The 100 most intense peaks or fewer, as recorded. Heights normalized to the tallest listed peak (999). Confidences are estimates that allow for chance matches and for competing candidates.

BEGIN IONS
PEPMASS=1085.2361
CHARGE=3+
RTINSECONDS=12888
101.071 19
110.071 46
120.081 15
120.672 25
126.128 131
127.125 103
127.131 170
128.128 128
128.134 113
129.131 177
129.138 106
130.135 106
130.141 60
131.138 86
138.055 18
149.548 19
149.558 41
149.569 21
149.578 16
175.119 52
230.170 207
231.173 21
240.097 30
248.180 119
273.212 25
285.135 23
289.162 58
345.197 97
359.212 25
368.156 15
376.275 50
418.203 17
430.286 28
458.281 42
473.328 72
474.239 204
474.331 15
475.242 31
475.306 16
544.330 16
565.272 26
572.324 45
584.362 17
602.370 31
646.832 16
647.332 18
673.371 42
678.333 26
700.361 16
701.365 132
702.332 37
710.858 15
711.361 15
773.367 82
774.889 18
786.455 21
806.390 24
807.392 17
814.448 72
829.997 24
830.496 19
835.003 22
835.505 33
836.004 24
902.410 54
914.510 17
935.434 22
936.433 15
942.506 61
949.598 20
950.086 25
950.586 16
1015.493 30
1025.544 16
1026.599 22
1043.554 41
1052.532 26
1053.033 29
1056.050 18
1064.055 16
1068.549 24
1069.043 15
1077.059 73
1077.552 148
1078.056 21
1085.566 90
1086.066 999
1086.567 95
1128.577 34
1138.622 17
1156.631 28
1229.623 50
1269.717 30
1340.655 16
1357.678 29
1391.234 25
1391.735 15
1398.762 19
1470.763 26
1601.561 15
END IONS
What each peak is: y1 376.28 | y2 473.33 | y3 602.37 | y7 1026.60 | y10²⁺ 830.00 | b1 359.21 | b2 474.24 | y3-H2O 584.36 | Imm-Q 101.07 | Imm-F 120.08 | tag ion 230.17 | tag reporter 126.13 | tag reporter 127.13 | tag reporter 127.13 | tag reporter 128.13 | tag reporter 128.13 | tag reporter 129.13 | tag reporter 129.14 | tag reporter 130.14 | tag reporter 130.14 | tag reporter 131.14 | tag ion M+1 231.17 | y2 M+1 474.33 | b2 M+1 475.24 | y10²⁺ M+1 830.50
Ranking: {"(tmt)-EDPPAC(cam)YATVFDK(tmt)FQPLVDEPK(tmt)": 0.90}
Modified residues: a TMT 6/10/11-plex tag on the N-terminus, carbamidomethylation on C6, a TMT 6/10/11-plex tag on K13 and a TMT 6/10/11-plex tag on K22 | Chemical formula: C141[13C]12H232N29[15N]3O43S | Calculated monoisotopic mass: 3252.6985 Da | Precursor mass error: -3.7 ppm | Explained intensity: 35% | Cleavages seen: 7 of 21 | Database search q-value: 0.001 | Order taken from the database: P3-D12, K13-Q15, P16-D19
Probable co-eluting peptide: (tmt)-DLNELQTLIEAHFENR (2+), giving y1 175.12 | y2 289.16 | y3 418.20 | b2 458.28 | y4 565.27 | b3 572.32 | b4 701.37 | y5 702.33 | y6 773.37 | b5 814.45 | y7 902.41 | b6 942.51 | y8 1015.49 | b7 1043.55 | y9 1128.58 | y10 1229.62 | b9 1269.72 | y11 1357.68 | b10 1398.76 | y12 1470.76

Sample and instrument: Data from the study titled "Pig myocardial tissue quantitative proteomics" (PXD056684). The sample was prepared from Sus scrofa domesticus. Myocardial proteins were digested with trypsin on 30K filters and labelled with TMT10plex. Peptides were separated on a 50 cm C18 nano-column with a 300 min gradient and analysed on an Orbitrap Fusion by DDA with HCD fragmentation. The sample: strain: Large White; material: myocardial tissue. Protease for the digest: trypsin. Fragment spectra were generated by HCD and measured on Orbitrap Fusion.